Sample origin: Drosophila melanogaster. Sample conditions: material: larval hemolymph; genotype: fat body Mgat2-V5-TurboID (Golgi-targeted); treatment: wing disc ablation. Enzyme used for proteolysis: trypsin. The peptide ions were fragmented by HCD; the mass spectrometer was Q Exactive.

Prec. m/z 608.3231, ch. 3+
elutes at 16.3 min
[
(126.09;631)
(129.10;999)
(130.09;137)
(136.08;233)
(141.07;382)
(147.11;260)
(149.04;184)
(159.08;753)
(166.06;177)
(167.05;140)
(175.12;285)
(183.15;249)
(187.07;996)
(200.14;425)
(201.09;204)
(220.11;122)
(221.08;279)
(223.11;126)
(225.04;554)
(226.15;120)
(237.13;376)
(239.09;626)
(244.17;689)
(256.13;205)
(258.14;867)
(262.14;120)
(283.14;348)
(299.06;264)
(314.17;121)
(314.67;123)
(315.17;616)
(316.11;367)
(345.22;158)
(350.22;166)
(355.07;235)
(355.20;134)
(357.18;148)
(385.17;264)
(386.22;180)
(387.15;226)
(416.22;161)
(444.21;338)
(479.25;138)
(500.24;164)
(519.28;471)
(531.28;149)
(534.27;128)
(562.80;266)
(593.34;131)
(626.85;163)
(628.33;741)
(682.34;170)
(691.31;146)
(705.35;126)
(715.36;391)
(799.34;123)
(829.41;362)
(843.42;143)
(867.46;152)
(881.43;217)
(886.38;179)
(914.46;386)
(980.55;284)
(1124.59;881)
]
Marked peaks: y1-H2O (129.10) | y1-NH3 (130.09) | y1 (147.11) | a2 (159.08) | b2 (187.07) | y2-H2O (226.15) | y2 (244.17) | int PSA (256.13) | int EAI (314.17) | y6 2+ (314.67) | b3 (316.11) | y3-H2O (355.20) | int PSAE (385.17) | b4 (387.15) | b5 (500.24) | y5 (531.28) | y11 2+ (562.80) | y12 2+ (626.85) | y6 (628.33) | b7-NH3 (682.34) | y7 (715.36) | y8 (843.42) | y9 (914.46) | y11 (1124.59)
What it could be:
1. GEEAIAKPIAQSPSAEPK, firm
PTMs: none | Chemical formula: C79H131N21O28 | Theoretical neutral mass: 1821.9472 Da | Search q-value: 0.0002 | Observed mass: 1821.947 Da | Order taken from the database: G1-E2, P8-I9, S14-E16